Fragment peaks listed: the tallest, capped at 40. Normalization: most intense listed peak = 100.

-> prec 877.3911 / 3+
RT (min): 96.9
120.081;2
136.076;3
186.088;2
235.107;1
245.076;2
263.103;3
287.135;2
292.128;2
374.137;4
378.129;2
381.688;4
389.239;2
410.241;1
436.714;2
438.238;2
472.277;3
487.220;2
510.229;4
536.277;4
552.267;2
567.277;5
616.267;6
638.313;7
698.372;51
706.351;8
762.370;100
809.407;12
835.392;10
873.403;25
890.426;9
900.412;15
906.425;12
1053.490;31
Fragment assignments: 120.081 imm. F | 136.076 imm. Y | 186.088 b2+ | 235.107 int FD-CO | 245.076 int DE | 263.103 int FD | 287.135 b3+ | 292.128 int YQ | 374.137 int PEM(ox) | 378.129 int DFD | 381.688 y6++ | 389.239 y3+ | 436.714 y7-H2O++ | 438.238 int PSGPV | 472.277 y4-CH4SO+ | 487.220 int PEM(ox)L | 510.229 b6-H2O+ | 536.277 y4+ | 567.277 int PSGPVE | 616.267 int PEM(ox)LE | 698.372 y6-CH4SO+ | 706.351 b8-H2O+ | 762.370 y6+ | 835.392 b9-H2O+ | 873.403 y7-NH3+ | 890.426 y7+ | 906.425 b10-H2O+ | 1053.490 y8+
Best match: ANTPSGPVEAFDFDEYQPEM(ox)LEK (85%)
Modifications: oxidation on M20; Chemical formula: C116H168N26O42S; Theoretical neutral mass: 2629.1530 Da; Intensity explained: 89%; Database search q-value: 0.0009; Protein: Collagen alpha-3(VI) chain (COL6A3, P12111); Protein positions: 1891-1913; Taxon: Homo sapiens; Precursor neutral mass: 2629.151 Da; Residues whose order the peaks leave open: A1-N2, P4-E15, P18-E19, L21-K23

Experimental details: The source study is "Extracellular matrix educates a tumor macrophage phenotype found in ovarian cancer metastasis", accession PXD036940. The sample material stems from Homo sapiens. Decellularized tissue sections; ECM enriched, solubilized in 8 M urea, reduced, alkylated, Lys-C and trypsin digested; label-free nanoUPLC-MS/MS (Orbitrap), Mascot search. Experimental condition: clinical group: ovarian cancer metastasis; extract: ECM enrichment, urea solubilization, trypsin digest. Cleavage enzyme: trypsin. Recorded on Q Exactive.